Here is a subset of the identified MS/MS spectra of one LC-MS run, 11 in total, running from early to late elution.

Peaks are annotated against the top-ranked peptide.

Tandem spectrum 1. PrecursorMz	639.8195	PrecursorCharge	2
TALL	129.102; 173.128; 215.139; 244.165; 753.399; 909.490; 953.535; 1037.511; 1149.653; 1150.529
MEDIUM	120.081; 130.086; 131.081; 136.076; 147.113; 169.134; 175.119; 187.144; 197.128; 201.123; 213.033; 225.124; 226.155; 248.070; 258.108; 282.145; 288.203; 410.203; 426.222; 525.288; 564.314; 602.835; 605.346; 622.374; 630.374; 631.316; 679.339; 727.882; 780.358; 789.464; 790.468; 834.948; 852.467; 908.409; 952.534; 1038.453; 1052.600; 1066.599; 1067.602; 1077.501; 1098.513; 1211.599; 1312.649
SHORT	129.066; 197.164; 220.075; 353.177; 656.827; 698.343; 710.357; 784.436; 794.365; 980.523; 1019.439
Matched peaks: 175.119: y1 +R, 288.203: y2 +L, 564.314: y4 +FE, 679.339: y5 +D, 794.365: y6 +D, 908.409: y7 +N, 1150.529: y9 +LE, 1019.439: y8-H2O, 120.081: F immonium
What it could be:
- KLENDDFELR [90%]
Precursor mass error: -0.6 ppm
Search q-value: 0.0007

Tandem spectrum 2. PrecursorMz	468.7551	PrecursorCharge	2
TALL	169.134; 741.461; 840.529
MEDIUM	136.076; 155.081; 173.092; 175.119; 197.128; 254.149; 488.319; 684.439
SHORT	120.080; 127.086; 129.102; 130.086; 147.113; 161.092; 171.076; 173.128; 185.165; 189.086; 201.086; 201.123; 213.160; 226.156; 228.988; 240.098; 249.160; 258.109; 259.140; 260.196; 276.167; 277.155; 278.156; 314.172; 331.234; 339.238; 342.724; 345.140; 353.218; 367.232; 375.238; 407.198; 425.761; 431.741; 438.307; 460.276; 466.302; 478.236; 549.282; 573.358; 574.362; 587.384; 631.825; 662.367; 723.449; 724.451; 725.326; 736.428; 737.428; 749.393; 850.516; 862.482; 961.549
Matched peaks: 147.113: y1 +K, 260.196: y2 +L, 331.234: y3 +A, 460.276: y4 +E, 573.358: y5 +L, 736.428: y6 +Y, 201.086: b2 +AE, 129.102: y1-H2O, 130.086: y1-NH3, 173.092: a2, 136.076: Y immonium
What it could be:
- AEYLEALK [90%]
Precursor mass error: -0.8 ppm
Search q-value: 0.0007
Probable second peptide in the scan: TSEQVLSLMKDR, charge 3, m/z 469.58; its peaks: 175.119: y1, 189.086: b2, 549.282: y4, 662.367: y5, 749.393: y6, 862.482: y7, 961.549: y8

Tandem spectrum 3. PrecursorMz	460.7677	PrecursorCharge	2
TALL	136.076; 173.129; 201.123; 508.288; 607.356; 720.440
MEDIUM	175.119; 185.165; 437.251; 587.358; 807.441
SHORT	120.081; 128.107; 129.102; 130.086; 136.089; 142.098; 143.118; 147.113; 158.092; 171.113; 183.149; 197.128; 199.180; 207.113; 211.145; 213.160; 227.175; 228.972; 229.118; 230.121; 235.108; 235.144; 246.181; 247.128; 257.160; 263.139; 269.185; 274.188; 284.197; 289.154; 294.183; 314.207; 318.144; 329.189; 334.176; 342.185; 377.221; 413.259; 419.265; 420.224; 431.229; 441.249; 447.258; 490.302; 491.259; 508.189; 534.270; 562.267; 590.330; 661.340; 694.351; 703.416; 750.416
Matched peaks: 147.113: y1 +K, 246.181: y2 +V, 377.221: y3 +M, 490.302: y4 +I, 587.358: y5 +P, 294.183: y5²⁺, 750.416: y6 +Y, 807.441: y7 +G, 171.113: b2 +IG, 334.176: b3 +Y, 431.229: b4 +P, 129.102: y1-H2O, 130.086: y1-NH3, 143.118: a2, 136.076: Y immonium
What it could be:
- IGYPIMVK [90%]
Precursor mass error: +0.8 ppm
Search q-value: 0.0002

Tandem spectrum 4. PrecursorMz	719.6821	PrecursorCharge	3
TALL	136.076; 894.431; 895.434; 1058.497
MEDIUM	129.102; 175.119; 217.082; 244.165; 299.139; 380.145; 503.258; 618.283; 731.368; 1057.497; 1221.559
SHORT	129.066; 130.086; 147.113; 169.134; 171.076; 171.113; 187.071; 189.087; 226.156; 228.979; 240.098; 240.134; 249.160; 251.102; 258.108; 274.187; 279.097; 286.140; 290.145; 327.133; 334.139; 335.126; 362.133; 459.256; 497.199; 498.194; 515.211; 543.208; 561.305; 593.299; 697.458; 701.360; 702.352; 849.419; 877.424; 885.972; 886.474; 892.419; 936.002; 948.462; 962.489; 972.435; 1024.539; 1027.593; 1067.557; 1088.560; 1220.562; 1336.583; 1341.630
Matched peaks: 175.119: y1 +R, 274.187: y2 +V, 892.419: y7, 593.299: y10²⁺ +PPV, 1024.539: y9-CH4SO, 561.305: y10-CH4SO²⁺, 136.076: Y immonium
What it could be:
- YKEGYYPAPPVDQLM[+15.9949]DVR [90%]
Precursor mass error: -0.2 ppm
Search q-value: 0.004
Probable second peptide in the scan: TDYYYLDNVDR, charge 2, m/z 718.82; its peaks: 217.082: b2, 290.145: y2, 380.145: b3, 503.258: y4, 543.208: b4, 618.283: y5, 731.368: y6, 894.431: y7, 1057.497: y8, 1220.562: y9

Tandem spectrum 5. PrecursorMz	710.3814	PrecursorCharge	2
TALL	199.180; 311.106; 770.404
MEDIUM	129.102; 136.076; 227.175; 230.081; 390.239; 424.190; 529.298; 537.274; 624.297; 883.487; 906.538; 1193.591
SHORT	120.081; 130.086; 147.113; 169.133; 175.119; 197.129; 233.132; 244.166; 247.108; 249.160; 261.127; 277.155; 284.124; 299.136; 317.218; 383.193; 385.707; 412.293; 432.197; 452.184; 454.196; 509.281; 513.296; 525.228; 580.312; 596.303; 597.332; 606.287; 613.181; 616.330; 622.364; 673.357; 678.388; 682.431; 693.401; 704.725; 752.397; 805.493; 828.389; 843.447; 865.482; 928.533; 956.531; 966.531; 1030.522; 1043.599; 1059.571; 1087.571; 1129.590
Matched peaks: 147.113: y1 +K, 317.218: y3 +AV, 529.298: y5 +PD, 616.330: y6 +S, 673.357: y7 +G, 770.404: y8 +P, 385.707: y8²⁺, 883.487: y9 +L, 1030.522: y10 +M[+15.9949], 1193.591: y11 +Y, 227.175: b2 +II, 390.239: b3 +Y, 537.274: b4 +M[+15.9949], 129.102: y1-H2O, 130.086: y1-NH3, 752.397: y8-H2O, 865.482: y9-H2O, 966.531: y10-CH4SO, 1129.590: y11-CH4SO, 199.180: a2, 509.281: a4, 233.132: internal M[+15.9949]L-CO, 249.160: internal IY-CO, 261.127: internal M[+15.9949]L, 277.155: internal IY, 284.124: internal PDA, 311.106: internal YM[+15.9949], 383.193: internal PDAV, 424.190: internal IYM[+15.9949], 454.196: internal PGSPD, 525.228: internal PGSPDA, 136.076: Y immonium
What it could be:
- IIYM[+15.9949]LPGSPDAVK [99%]
Precursor mass error: +0.2 ppm
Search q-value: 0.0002

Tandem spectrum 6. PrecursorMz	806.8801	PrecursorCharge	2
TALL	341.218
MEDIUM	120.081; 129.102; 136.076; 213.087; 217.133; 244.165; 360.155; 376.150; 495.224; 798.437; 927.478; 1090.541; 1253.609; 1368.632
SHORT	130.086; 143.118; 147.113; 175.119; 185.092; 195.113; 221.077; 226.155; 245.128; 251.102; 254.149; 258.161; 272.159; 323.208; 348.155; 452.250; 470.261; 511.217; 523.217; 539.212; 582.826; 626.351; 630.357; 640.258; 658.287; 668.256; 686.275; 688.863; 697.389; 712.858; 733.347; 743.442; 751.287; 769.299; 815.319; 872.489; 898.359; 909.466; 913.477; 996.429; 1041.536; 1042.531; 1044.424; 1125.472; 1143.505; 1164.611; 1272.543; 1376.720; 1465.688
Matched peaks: 147.113: y1 +K, 244.165: y2 +P, 341.218: y3 +P, 470.261: y4 +E, 626.351: y6 +GV, 697.389: y7 +A, 798.437: y8 +T, 927.478: y9 +E, 1090.541: y10 +Y, 1253.609: y11 +Y, 1368.632: y12 +D, 1465.688: y13 +P, 733.347: y13²⁺, 245.128: b2 +FP, 360.155: b3 +D, 523.217: b4 +Y, 686.275: b5 +Y, 815.319: b6 +E, 1044.424: b9 +TAG, 1143.505: b10 +V, 1272.543: b11 +E, 129.102: y1-H2O, 130.086: y1-NH3, 226.155: y2-H2O, 323.208: y3-H2O, 452.250: y4-H2O, 909.466: y9-H2O, 898.359: b7-H2O, 217.133: a2, 495.224: a4, 658.287: a5, 185.092: internal PD-CO, 195.113: internal PP, 213.087: internal PD, 376.150: internal PDY, 539.212: internal PDYY, 668.256: internal PDYYE, 769.299: internal PDYYET, 120.081: F immonium, 136.076: Y immonium
What it could be:
- FPDYYETAGVEPPK [99%]
Precursor mass error: -0.0 ppm
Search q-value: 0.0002

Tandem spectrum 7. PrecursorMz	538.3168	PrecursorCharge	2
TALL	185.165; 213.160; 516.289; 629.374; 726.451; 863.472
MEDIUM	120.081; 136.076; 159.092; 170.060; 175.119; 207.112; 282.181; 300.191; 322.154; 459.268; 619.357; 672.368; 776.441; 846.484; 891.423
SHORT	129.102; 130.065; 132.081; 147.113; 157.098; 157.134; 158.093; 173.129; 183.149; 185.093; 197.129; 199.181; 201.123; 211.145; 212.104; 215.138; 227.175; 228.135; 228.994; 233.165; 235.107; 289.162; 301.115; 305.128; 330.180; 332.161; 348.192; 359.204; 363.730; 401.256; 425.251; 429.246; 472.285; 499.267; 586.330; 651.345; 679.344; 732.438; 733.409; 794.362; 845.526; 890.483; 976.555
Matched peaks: 175.119: y1 +R, 289.162: y3 +GG, 459.268: y5 +GL, 516.289: y6 +G, 629.374: y7 +I, 776.441: y8 +F, 863.472: y9 +S, 976.555: y10 +L, 213.160: b2 +VL, 300.191: b3 +S, 158.093: y1-NH3, 499.267: y6-NH3, 282.181: b3-H2O, 429.246: b4-H2O, 185.165: a2, 173.129: internal LS-CO, 201.123: internal LS, 207.112: internal SF-CO, 228.135: internal IGG, 235.107: internal SF, 330.180: internal LSF-H2O, 348.192: internal LSF, 120.081: F immonium
What it could be:
- VLSFIGGLGGR [99%]
Precursor mass error: +0.4 ppm
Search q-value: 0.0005

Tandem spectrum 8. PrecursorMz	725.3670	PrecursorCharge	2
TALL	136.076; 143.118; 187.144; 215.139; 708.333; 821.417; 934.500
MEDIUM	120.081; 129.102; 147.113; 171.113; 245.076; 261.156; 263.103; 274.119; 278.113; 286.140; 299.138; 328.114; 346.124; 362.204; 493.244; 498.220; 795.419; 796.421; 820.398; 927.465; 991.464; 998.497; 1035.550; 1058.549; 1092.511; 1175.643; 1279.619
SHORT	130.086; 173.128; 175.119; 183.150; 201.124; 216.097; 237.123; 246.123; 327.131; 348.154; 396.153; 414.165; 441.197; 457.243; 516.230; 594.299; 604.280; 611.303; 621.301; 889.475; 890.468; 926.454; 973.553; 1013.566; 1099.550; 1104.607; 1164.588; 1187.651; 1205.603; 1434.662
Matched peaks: 147.113: y1 +K, 261.156: y2 +N, 362.204: y3 +T, 493.244: y4 +M, 621.301: y5 +Q, 708.333: y6 +S, 821.417: y7 +L, 934.500: y8 +I, 1035.550: y9 +T, 1164.588: y10 +E, 1279.619: y11 +D, 171.113: b2 +GL, 286.140: b3 +D, 516.230: b5 +ET, 129.102: y1-H2O, 130.086: y1-NH3, 604.280: y5-NH3, 498.220: b5-H2O, 611.303: b6-H2O, 143.118: a2, 328.114: internal DET-H2O, 346.124: internal DET
What it could be:
- GLDETILSQMTNK [99%]
Precursor mass error: +0.9 ppm
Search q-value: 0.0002

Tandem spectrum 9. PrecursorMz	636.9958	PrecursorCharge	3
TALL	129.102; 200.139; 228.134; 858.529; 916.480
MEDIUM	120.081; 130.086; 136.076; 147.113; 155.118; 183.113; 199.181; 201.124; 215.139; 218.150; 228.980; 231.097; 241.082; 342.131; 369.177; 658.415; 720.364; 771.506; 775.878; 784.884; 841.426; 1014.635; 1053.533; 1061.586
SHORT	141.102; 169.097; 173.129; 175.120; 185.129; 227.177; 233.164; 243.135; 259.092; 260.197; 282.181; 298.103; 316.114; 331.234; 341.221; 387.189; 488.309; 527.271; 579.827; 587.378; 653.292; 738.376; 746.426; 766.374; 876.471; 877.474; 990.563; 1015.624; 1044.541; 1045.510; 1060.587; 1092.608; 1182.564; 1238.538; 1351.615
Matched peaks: 147.113: y1 +K, 218.150: y2 +A, 331.234: y3 +L, 916.480: y8, 1053.533: y9 +H, 527.271: y9²⁺, 720.364: y13²⁺, 784.884: y14²⁺ +E, 841.426: y15²⁺ +I, 228.134: b2 +NL, 341.221: b3 +I, 129.102: y1-H2O, 130.086: y1-NH3, 201.124: y2-NH3, 775.878: y14-H2O²⁺, 200.139: a2, 185.129: internal LA, 199.181: internal LI-CO, 215.139: internal IE-CO, 227.177: internal LI, 243.135: internal IE, 387.189: internal IEGS
What it could be:
- NLIEGSLEHPELMDLAK [99%]
Precursor mass error: -0.4 ppm
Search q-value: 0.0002

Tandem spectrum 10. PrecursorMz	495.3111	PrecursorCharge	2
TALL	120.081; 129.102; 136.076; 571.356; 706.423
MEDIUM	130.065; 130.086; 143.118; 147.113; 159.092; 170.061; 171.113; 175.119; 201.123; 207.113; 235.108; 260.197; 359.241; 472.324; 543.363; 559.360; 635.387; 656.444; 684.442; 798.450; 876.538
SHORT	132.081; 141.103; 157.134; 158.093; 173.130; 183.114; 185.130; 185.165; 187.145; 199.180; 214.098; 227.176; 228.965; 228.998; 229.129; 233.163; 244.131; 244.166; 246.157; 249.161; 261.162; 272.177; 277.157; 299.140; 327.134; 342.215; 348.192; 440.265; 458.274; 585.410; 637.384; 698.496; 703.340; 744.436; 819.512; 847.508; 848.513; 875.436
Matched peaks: 175.119: y1 +R, 359.241: y3 +AL, 472.324: y4 +L, 559.360: y5 +S, 706.423: y6 +F, 819.512: y7 +I, 876.538: y8 +G, 171.113: b2 +IG, 158.093: y1-NH3, 342.215: y3-NH3, 143.118: a2, 348.192: internal IFS, 120.081: F immonium
What it could be:
- IGIFSLALR [98%]
Precursor mass error: +0.7 ppm
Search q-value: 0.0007

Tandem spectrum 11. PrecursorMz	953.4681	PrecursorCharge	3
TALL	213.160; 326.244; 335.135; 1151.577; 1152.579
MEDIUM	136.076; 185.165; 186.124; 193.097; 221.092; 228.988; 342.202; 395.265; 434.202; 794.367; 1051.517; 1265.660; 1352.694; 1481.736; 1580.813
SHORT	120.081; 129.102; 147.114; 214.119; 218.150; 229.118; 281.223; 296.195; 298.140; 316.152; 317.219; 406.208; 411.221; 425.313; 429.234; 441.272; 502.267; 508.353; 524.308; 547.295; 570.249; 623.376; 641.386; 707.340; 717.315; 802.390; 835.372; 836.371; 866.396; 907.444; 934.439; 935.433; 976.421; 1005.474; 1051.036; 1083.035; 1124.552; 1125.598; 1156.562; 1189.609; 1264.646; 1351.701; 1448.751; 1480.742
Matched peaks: 147.114: y1 +K, 218.150: y2 +A, 317.219: y3 +V, 866.396: y8, 1189.609: y11 +PII, 1448.751: y14 +TGT, 1083.035: y20²⁺, 221.092: b2 +GY, 335.135: b3 +N, 434.202: b4 +V, 547.295: b5 +L, 1156.562: b21²⁺, 129.102: y1-H2O, 802.390: y8-CH4SO, 193.097: a2, 406.208: a4, 570.249: internal PMGFH, 717.315: internal PMGFHF, 120.081: F immonium, 136.076: Y immonium
What it could be:
- GYNVLFPMGFHFTGTPIITM[+15.9949]ADDVAK [90%]
Precursor mass error: +0.2 ppm
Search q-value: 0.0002
Probable second peptide in the scan: LVIVESLPFISC[+57.0215]TEVAK, charge 2, m/z 953.02; its peaks: 213.160: b2, 326.244: b3, 425.313: b4, 641.386: b6, 707.340: y6, 794.367: y7, 1151.577: y10, 1351.701: y12, 1480.742: y13

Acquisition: The sample: organism: Metallosphaera javensis and Candidatus Micrarchaeota ARM-1; material: whole cells; treatment: co-culture with symbiont ARM-1. Proteins were proteolysed with trypsin. Fragmentation was carried out by HCD, with Orbitrap Exploris 480 as the instrument.